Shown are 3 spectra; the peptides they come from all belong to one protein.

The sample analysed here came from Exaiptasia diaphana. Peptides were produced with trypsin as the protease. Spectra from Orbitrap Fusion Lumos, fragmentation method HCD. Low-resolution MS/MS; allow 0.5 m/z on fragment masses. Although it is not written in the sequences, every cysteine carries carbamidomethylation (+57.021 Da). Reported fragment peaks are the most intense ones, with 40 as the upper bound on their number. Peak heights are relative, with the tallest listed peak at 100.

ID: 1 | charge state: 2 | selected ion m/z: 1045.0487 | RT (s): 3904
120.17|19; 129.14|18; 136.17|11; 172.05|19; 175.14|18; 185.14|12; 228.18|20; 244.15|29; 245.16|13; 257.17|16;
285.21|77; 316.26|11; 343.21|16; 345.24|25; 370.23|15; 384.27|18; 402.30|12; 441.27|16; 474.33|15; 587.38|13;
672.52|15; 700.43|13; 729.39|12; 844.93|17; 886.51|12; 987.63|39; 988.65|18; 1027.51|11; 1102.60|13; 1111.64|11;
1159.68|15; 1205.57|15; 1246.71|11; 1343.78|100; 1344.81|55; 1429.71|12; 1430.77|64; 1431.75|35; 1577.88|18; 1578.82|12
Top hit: NGLVQFSPSGDSTVILEGIR (99%)
Ion assignments:
175.14	y_1
345.24	y_3
474.33	y_4
587.38	y_5
700.43	y_6
987.63	y_9
1159.68	y_11
1246.71	y_12
1343.78	y_13
672.52	y_13(2+)
1430.77	y_14
1577.88	y_15
172.05	b_2
285.21	b_3
384.27	b_4
729.39	b_7-NH3
257.17	a_3
1102.60	b_11 or y_10
120.17	immonium F
988.65	y_9 M+1
1344.81	y_13 M+1
1431.75	y_14 M+1
1578.82	y_15 M+1

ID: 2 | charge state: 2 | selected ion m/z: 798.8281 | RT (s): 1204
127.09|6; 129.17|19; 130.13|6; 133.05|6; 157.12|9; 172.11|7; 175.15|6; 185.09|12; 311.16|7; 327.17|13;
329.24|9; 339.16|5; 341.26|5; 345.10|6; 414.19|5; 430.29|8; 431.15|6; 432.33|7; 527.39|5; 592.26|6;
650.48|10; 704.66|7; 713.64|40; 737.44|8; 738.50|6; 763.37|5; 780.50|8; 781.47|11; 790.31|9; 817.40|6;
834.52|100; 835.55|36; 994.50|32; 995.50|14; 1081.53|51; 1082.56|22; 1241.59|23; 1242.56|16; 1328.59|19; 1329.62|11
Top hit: GNPSCSCPSGYTGPR (99%)
Ion assignments:
175.15	y_1
329.24	y_3
430.29	y_4
650.48	y_6
737.44	y_7
834.52	y_8
994.50	y_9
1081.53	y_10
1241.59	y_11
1328.59	y_12
713.64	y_13(2+)
172.11	b_2
763.37	b_7
157.12	y_1-H2O
311.16	y_3-H2O
817.40	y_8-NH3
339.16	b_4-NH3
835.55	y_8 M+1
995.50	y_9 M+1
1082.56	y_10 M+1
1242.56	y_11 M+1
1329.62	y_12 M+1

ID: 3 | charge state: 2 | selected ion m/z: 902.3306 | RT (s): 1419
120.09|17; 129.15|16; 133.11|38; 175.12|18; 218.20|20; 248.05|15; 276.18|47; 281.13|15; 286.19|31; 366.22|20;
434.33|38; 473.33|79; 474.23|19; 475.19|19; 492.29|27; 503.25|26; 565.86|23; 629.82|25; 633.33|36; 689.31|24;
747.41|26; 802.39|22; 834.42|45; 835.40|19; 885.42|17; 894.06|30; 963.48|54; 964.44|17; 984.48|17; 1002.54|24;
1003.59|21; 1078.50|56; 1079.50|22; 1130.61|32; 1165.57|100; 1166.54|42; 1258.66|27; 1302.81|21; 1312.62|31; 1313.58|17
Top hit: DCTDFSDESNCPNSR (99%)
Ion assignments:
175.12	y_1
473.33	y_4
633.33	y_5
747.41	y_6
834.42	y_7
963.48	y_8
1078.50	y_9
1165.57	y_10
1312.62	y_11
276.18	b_2
492.29	b_4
475.19	b_4-NH3
248.05	a_2
120.09	immonium F
835.40	y_7 M+1
964.44	y_8 M+1
1079.50	y_9 M+1
1166.54	y_10 M+1
1313.58	y_11 M+1

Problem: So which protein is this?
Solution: MAM and LDL-receptor class A domain-containing protein 1-like (A0A913XHN7).